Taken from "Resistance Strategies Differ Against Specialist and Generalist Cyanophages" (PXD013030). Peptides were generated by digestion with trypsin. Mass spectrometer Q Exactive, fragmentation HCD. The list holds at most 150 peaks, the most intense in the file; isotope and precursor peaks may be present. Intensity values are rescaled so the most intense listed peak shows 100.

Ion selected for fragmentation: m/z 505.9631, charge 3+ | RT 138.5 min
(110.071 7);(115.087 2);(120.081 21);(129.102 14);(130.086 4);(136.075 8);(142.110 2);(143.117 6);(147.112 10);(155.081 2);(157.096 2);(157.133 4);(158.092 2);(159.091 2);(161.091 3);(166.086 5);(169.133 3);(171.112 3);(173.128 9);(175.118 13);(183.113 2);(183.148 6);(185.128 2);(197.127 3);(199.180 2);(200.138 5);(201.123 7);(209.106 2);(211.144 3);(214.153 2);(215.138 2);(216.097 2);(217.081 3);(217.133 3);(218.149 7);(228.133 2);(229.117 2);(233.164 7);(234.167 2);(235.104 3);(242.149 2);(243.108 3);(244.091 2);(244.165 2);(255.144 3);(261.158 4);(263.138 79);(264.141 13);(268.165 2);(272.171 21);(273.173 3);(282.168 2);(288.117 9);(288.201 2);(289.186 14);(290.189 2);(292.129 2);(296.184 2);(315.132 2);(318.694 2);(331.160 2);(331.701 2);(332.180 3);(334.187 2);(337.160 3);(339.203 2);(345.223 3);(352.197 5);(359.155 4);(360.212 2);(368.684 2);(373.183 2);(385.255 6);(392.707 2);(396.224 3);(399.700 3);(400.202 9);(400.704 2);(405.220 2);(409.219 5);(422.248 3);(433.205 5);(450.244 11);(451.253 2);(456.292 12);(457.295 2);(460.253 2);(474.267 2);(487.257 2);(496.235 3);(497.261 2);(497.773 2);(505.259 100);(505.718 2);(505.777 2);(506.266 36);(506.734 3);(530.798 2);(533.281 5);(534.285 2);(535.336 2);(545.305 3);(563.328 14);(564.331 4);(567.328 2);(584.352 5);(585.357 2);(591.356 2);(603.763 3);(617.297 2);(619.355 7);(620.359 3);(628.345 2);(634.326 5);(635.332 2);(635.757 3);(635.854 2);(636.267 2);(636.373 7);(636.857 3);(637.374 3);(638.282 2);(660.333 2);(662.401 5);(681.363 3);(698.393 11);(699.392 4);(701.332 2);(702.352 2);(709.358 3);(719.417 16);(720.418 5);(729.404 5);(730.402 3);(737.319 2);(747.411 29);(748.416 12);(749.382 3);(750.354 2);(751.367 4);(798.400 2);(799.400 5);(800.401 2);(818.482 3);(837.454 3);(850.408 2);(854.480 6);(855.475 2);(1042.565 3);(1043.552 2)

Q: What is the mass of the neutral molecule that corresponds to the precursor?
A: 1514.867 Da, calculated as (m/z − 1.00728) × 3.

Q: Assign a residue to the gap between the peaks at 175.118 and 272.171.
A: With a residue mass of 97.053, proline (P) matches the gap of 97.053.

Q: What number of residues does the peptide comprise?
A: Length: 14 residues.

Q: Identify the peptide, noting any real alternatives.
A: HAQLLVGVNQAIPR (prob. 99%)

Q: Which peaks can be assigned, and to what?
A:
  175.118 y1
  272.171 y2
  385.255 y3
  456.292 y4
  584.352 y5
  698.393 y6
  854.480 y8
  209.106 b2
  337.160 b3
  450.244 b4
  563.328 b5
  282.168 b5^2
  662.401 b6
  331.701 b6^2
  719.417 b7
  360.212 b7^2
  818.482 b8
  530.798 b10^2
  158.092 y1-NH3
  255.144 y2-NH3
  567.328 y5-NH3
  681.363 y6-NH3
  837.454 y8-NH3
  1043.552 b10-NH3
  422.248 a4
  535.336 a5
  110.071 imm. H
  273.173 y2 isotope
  457.295 y4 isotope
  564.331 b5 isotope
  585.357 y5 isotope
  699.392 y6 isotope
  720.418 b7 isotope

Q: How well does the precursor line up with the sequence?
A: A theoretical m/z of 505.9633 puts the error at -0.4 ppm.

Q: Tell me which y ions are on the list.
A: y1, y2, y3, y4, y5, y6 and y8.

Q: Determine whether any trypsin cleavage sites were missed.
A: No.

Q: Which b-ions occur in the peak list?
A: b2, b3, b4, b5, b6, b7, b8 and b10.